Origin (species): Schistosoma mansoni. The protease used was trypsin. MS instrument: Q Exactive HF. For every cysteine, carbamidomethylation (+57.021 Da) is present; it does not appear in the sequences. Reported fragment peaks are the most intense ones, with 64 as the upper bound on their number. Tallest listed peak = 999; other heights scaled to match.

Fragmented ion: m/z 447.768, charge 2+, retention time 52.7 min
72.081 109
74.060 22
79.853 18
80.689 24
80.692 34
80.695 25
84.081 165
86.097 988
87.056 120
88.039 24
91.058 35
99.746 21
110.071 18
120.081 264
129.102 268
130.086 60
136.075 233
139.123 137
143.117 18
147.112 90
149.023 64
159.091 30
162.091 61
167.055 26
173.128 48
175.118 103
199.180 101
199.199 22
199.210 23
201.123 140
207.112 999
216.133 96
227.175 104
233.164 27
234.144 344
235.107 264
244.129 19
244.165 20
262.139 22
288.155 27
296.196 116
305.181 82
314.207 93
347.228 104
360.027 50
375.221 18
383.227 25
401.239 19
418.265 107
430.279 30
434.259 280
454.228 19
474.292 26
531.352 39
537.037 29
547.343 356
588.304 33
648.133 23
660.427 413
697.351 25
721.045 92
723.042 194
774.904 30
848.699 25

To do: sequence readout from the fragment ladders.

The 2+ precursor at m/z 447.768 corresponds to a neutral mass of 893.521 Da.

y ions in order from the C-terminus, measured from water plus a proton (19.018):
y1 147.112: +128.094 = K
y2 234.144: +87.032 = S
y3 347.228: +113.084 = L/I
y4 434.259: +87.031 = S
y5 547.343: +113.084 = L/I
y6 660.427: +113.084 = L/I
Between the last y ion and the whole peptide (MH+): 234.10 = a mass that would fit A + Y, or F + S, or H + P

Sequence with mass gaps: [gap 234.10]LLSLSK. Leu and Ile weigh the same, so both are written L.

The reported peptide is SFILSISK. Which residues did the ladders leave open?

234.10 Da is SF, whose residues add up to 234.100.
The whole peptide comes to 893.522 Da, against 893.521 measured.

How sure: confident
Assigned peaks:
84.081  immonium K-NH3
86.097  immonium L/I
120.081  immonium F
129.102  y1-H2O+
130.086  y1-NH3+
147.112  y1+
173.128  int LS-CO
199.180  int IL-CO
201.123  int LS
207.112  a2+
216.133  y2-H2O+
227.175  int IL
234.144  y2+
235.107  b2+
288.155  int SIS
296.196  int ILS-H2O
314.207  int ILS
347.228  y3+
401.239  int LSIS
434.259  y4+
547.343  y5+
660.427  y6+
Probably co-isolated: DLKPENLLLASK (3+), giving y3+ 305.181, y4+ 418.265, y5+ 531.352, b6+ 697.351